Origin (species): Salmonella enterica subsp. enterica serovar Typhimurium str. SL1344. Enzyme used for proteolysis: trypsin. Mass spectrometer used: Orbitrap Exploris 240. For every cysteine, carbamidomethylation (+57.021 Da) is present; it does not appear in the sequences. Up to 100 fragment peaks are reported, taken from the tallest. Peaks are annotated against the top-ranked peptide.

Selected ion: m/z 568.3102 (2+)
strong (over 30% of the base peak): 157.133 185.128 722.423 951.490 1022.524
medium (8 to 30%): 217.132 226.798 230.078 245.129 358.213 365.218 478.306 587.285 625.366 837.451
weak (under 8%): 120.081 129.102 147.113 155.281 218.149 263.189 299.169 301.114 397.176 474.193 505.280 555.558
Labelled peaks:
147.113 y1 +K
218.149 y2 +A
365.218 y3 +F
478.306 y4 +L
625.366 y5 +F
722.423 y6 +P
837.451 y7 +D
951.490 y8 +N
1022.524 y9 +A
185.128 b2 +LA
299.169 b3 +N
129.102 y1-H2O
397.176 b4-NH3
157.133 a2
217.132 internal-PF-CO
230.078 internal-ND
245.129 internal-PF
301.114 internal-AND
358.213 internal-PFL
505.280 internal-PFLF
120.081 imm F
Top candidate: LANDPFLFAK 0.99
Chemical formula: C55H82N12O14
Theoretical neutral mass: 1134.6073 Da
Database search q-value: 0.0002
Residues whose order the peaks leave open: none